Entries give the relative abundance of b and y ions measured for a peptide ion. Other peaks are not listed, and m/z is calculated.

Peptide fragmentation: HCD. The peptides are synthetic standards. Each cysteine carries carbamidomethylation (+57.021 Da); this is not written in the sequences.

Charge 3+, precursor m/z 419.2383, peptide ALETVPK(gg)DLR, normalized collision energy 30
175.119 60 y1
185.128 200 b2
288.203 440 y2
314.171 30 b3
371.714 999 y5 2+
403.230 100 y3
415.219 20 b4
421.248 80 y6 2+
645.368 110 y4
742.421 769 y5
841.489 80 y6
942.537 40 y7

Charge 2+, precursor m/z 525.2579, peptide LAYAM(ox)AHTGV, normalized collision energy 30
118.086 40 y1
175.108 40 y2
185.128 719 b2
276.155 70 y3
348.192 140 b3
351.666 40 y7 2+
413.214 190 y4
433.197 749 y8 2+
468.716 70 y9 2+
484.251 180 y5
631.287 330 y6
702.324 809 y7
774.360 60 b7
865.387 999 y8
936.424 509 y9

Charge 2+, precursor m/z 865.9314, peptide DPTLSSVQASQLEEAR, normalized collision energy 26
175.119 70 y1
213.087 70 b2
246.156 120 y2
314.135 440 b3
375.199 140 y3
427.219 270 b4
504.241 160 y4
514.251 360 b5
601.283 100 b6
617.325 160 y5
652.826 20 y12 2+
700.351 170 b7
709.368 60 y13 2+
745.384 130 y6
759.892 40 y14 2+
808.418 60 y15 2+
828.410 170 b8
832.416 529 y7
899.447 180 b9
903.453 589 y8
986.479 40 b10
1031.512 999 y9
1114.537 20 b11
1130.580 340 y10
1217.612 529 y11
1227.622 40 b12
1304.644 989 y12
1356.664 20 b13
1417.728 120 y13
1518.776 40 y14

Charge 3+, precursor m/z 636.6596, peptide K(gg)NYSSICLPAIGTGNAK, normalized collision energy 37
147.113 230 y1
218.150 100 y2
332.193 70 y3
357.188 120 b2
389.214 170 y4
414.732 190 y9 2+
490.262 170 y5
520.251 140 b3
547.283 839 y6
607.283 90 b4
660.367 579 y7
694.315 330 b5
731.405 380 y8
807.400 260 b6
828.457 999 y9
941.541 70 y10
967.430 180 b7
1080.514 50 b8

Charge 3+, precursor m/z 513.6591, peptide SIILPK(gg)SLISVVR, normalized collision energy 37
175.119 100 y1
201.123 270 b2
274.187 40 y2
314.207 130 b3
373.256 40 y3
427.292 10 b4
460.288 320 y4
508.317 40 y8 2+
556.843 999 y9 2+
573.372 200 y5
613.385 50 y10 2+
686.456 80 y6
766.482 10 b6
773.488 310 y7
1015.626 80 y8
1112.679 140 y9

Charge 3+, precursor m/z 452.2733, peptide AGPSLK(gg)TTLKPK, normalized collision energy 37
129.066 150 b2
147.113 160 y1
226.119 20 b3
244.166 999 y2
293.700 20 y5 2+
313.151 10 b4
372.261 220 y3
426.235 30 b5
465.293 80 y7 2+
485.345 150 y4
521.835 50 y8 2+
565.351 50 y9 2+
586.392 200 y5
613.877 50 y10 2+
642.388 20 y11 2+
668.373 20 b6
687.440 300 y6
929.578 90 y7
1042.662 20 y8
1129.694 30 y9

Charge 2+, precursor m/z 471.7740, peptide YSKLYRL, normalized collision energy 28
132.102 280 y1
251.103 170 b2
288.203 50 y2
346.726 440 y5 2+
379.198 50 b3
390.242 579 y6 2+
406.227 100 b6 2+
451.266 559 y3
492.282 90 b4
564.350 999 y4
655.345 20 b5
692.445 619 y5
779.477 569 y6

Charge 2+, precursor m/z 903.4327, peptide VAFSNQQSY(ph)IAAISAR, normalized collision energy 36
171.113 300 b2
175.119 350 y1
246.156 150 y2
318.181 120 b3
333.188 999 y3
405.213 30 b4
446.272 470 y4
517.309 549 y5
519.256 70 b5
588.346 769 y6
647.315 40 b6
701.430 470 y7
944.460 310 y8
1031.492 969 y9
1159.551 20 y10
1401.652 70 y12
1488.684 90 y13

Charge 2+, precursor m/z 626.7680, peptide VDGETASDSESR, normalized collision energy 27
175.119 20 y1
215.103 380 b2
262.151 110 y2
272.124 170 b3
391.194 30 y3
401.167 240 b4
426.688 50 y8 2+
478.226 160 y4
502.214 80 b5
519.720 50 y10 2+
573.251 80 b6
577.234 60 y11 2+
593.253 210 y5
660.284 10 b7
680.285 809 y6
751.322 739 y7
775.310 20 b8
852.369 999 y8
981.412 80 y9
1038.433 509 y10
1153.460 240 y11